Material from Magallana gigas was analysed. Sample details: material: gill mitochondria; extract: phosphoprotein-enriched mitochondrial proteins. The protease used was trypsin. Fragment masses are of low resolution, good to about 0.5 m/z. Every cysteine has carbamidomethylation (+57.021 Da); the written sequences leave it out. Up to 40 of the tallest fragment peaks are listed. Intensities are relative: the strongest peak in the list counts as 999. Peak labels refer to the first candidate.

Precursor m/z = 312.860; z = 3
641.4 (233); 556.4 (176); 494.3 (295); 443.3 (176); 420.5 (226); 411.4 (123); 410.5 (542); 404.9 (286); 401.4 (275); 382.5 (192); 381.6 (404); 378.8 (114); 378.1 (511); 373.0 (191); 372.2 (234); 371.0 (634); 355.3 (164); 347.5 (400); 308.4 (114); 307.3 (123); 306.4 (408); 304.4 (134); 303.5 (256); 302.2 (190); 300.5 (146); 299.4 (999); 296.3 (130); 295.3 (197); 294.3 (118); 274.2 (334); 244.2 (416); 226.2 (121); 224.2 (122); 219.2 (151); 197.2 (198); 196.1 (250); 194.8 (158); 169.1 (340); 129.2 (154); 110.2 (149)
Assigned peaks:
244.2,y2 +PK
494.3,y4 +LH
641.4,y5 +F
371.0,y6^2 +V
420.5,y7^2 +V
443.3,b4
556.4,b5 +L
347.5,b6^2 +H
129.2,y1-H2O
226.2,y2-H2O
169.1,a2
110.2,Imm-H
Peptide call: PVVFLHPK (0.99)
Elemental formula: C47H73N11O9 | Intensity explained: 32% | Cleavages seen: 6 of 7 | Taxon: Magallana gigas | Stretches of unproven order: P7-K8